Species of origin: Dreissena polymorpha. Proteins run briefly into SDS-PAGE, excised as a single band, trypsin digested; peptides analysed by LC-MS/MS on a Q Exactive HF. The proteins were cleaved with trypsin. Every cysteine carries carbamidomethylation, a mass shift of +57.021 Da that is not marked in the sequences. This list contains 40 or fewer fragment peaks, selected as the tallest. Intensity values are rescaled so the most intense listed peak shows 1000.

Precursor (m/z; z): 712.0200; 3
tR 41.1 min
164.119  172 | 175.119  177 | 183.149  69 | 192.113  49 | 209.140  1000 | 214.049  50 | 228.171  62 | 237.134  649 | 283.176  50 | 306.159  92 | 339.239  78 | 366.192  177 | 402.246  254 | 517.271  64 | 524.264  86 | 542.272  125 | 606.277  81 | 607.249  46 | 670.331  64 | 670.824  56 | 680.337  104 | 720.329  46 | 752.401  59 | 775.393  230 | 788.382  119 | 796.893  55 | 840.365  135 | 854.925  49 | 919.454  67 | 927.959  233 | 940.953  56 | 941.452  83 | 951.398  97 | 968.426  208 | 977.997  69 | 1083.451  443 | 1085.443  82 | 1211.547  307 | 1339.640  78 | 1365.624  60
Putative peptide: none found
Measured neutral mass: 2133.038 Da